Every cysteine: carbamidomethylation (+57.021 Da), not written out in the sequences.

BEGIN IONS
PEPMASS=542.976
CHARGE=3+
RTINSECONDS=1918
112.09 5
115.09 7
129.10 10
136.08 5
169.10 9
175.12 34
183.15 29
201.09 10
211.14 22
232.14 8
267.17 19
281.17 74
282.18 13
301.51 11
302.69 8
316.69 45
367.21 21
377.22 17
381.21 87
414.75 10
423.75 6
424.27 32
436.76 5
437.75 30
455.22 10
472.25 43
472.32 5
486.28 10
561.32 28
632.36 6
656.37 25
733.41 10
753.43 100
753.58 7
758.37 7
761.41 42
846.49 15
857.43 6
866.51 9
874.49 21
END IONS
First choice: RPVAHAELPLAPAER (0.99)
Formula: C72H119N23O20
Calculated mass: 1625.9002 Da
Share of listed intensity explained: 83%
Cleavages seen: 8 of 14
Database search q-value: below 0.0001
Order not shown by the fragments: R1-A4, L10-A11, P12-E14
Matched peaks: 753.43 y7, 381.21 b7²⁺, 281.17 b5²⁺, 316.69 b6²⁺, 472.25 y4, 761.41 b7, 175.12 y1, 424.27 b4, 437.75 b8²⁺, 183.15 internal LP-CO, 561.32 b5, 656.37 y6, 211.14 internal LP, 874.49 b8, 377.22 y7²⁺, 282.18 internal PLA, 486.28 b9²⁺, 455.22 y4-NH3, 201.09 internal AE, 733.41 a7, 866.51 y8, 169.10 internal AP, 632.36 b6, 112.09 Imm-R-NH3

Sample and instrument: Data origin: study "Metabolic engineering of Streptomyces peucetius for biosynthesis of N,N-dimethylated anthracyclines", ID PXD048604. The sample originates from Streptomyces peucetius subsp. caesius. The peptides come from proteins digested with trypsin. MS instrument: Q Exactive HF | fragmentation: HCD.